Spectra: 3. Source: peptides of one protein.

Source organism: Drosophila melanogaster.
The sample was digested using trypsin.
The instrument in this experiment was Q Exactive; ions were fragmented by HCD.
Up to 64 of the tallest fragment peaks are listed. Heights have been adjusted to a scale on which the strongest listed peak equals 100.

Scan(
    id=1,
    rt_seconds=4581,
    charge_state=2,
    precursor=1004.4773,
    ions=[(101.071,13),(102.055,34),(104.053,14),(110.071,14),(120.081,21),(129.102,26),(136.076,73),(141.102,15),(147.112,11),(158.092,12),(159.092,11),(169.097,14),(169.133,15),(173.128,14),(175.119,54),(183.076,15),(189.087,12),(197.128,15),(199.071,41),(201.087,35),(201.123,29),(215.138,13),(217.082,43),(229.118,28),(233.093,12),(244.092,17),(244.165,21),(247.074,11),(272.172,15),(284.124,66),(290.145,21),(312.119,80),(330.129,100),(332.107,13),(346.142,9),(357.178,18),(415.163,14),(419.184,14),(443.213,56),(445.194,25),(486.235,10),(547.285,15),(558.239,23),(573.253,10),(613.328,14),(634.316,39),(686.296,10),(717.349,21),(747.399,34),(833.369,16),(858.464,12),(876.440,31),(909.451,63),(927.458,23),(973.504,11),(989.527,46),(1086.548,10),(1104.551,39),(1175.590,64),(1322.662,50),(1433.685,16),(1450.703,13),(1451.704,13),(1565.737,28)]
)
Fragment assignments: 101.071 immonium Q, 102.055 immonium E, 120.081 immonium F, 158.092 y1-NH3, 173.128 internal LS-CO, 175.119 y1, 183.076 b2-H2O, 189.087 internal SE-CO, 199.071 internal SE-H2O, 201.087 b2, 201.123 internal LS, 217.082 internal SE, 229.118 internal LD, 244.092 internal DQ, 290.145 y2, 312.119 b3-H2O, 330.129 b3, 357.178 internal LDQ, 419.184 y3, 443.213 b4, 445.194 internal SELD, 547.285 y4, 558.239 b5, 634.316 y5, 686.296 b6, 717.349 y12-NH3^2, 747.399 y6, 833.369 b7, 876.440 y7, 989.527 y8, 1086.548 y9-H2O, 1104.551 y9, 1175.590 y10, 1322.662 y11, 1433.685 y12-NH3, 1450.703 y12, 1451.704 y12+i, 1565.737 y13
Match: [Acetyl]-ASELDQFADLELSKEDR - very strong, 99%

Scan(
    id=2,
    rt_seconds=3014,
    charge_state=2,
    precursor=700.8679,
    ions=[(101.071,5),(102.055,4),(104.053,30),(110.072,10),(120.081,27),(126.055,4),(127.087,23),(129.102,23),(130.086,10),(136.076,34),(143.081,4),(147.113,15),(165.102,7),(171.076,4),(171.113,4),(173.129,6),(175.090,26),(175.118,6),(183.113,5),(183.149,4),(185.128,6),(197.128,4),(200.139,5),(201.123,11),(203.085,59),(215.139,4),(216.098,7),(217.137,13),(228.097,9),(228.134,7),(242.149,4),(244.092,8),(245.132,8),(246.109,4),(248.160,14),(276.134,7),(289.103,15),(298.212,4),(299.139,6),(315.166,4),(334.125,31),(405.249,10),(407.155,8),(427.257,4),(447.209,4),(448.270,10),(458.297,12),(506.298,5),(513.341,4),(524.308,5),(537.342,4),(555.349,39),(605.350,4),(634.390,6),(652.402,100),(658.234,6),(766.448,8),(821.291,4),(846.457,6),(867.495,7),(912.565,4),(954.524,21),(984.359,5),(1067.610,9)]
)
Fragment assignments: 104.053 immonium M, 129.102 y1-H2O, 130.086 y1-NH3, 147.113 y1, 173.129 internal LS-CO, 175.090 a2, 183.113 internal LS-H2O, 197.128 internal IT-H2O, 201.123 internal LS, 203.085 b2, 215.139 internal IT, 216.098 internal TN, 217.137 internal ML-CO, 245.132 internal ML, 248.160 y2, 334.125 b3, 405.249 internal PPPI, 447.209 b4, 458.297 y4, 506.298 internal PPPIT, 537.342 y5-H2O, 555.349 y5, 634.390 y6-H2O, 652.402 y6, 766.448 y7, 867.495 y8, 954.524 y9, 1067.610 y10
Match: AMMLSTNPPPITK - very strong, 99%

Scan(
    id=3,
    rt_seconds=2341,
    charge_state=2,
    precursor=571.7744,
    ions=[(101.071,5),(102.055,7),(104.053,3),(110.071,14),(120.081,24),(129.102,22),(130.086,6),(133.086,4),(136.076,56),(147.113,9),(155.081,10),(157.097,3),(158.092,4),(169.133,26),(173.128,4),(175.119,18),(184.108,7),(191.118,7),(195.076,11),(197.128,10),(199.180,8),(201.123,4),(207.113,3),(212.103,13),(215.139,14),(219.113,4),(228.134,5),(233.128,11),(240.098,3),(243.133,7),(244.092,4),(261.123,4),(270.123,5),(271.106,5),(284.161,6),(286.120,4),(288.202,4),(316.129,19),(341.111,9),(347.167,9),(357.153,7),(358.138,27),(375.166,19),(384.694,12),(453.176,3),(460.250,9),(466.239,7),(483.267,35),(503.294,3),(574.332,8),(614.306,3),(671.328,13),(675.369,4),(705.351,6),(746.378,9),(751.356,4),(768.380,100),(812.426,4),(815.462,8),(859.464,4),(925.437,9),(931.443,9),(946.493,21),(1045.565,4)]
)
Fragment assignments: 104.053 immonium M, 136.076 immonium Y, 155.081 internal PG, 158.092 y1-NH3, 175.119 y1, 184.108 a2, 195.076 b2-NH3, 212.103 b2, 233.128 internal PY-CO, 261.123 internal PY, 286.120 internal PGM, 347.167 a3, 357.153 b3-H2O, 358.138 b3-NH3, 375.166 b3, 384.694 y8^2, 466.239 y5-NH3, 483.267 y5, 614.306 y6, 671.328 y7, 751.356 y8-NH3, 768.380 y8, 931.443 y9
Match: NPYPGMPGPGR - very strong, 99%

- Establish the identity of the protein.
  IGF-II mRNA-binding protein, isoform L (Imp, M9NF14).

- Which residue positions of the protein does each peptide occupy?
  ASELDQFADLELSKEDR (2-18), NPYPGMPGPGR (129-139), AMMLSTNPPPITK (524-536).

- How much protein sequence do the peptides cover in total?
  41/638 residues (6%).